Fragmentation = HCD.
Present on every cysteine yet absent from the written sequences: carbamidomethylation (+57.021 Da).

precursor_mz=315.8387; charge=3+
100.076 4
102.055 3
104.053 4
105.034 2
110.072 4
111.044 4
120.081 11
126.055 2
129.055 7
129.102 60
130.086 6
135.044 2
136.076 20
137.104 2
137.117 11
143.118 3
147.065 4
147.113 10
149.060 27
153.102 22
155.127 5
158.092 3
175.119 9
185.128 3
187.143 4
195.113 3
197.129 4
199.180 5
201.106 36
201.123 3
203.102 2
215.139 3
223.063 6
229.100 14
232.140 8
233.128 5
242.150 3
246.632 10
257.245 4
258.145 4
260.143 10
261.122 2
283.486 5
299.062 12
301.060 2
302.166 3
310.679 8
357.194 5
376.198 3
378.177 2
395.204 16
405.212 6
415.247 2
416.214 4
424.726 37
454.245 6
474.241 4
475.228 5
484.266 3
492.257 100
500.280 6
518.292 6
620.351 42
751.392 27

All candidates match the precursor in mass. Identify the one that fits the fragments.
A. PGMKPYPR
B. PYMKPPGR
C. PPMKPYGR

The answer is C, PPMKPYGR.

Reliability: 0.99
Ion assignments: M immonium at 104.05, Y immonium at 136.08, y1-NH3 at 158.09, y1 at 175.12, b2 at 195.11, internal-PM-CO at 201.11, internal-PM at 229.10, y2 at 232.14, internal-PY-CO at 233.13, y4(2+) at 246.63, internal-MK at 260.14, internal-PY at 261.12, y7(3+) at 283.49, y5-NH3(2+) at 302.17, y5(2+) at 310.68, internal-PMK at 357.19, y6(2+) at 376.20, y3-NH3 at 378.18, y3 at 395.20, y7-NH3(2+) at 416.21, y7(2+) at 424.73, b4 at 454.25, y4-NH3 at 475.23, y4 at 492.26, y5 at 620.35, y6 at 751.39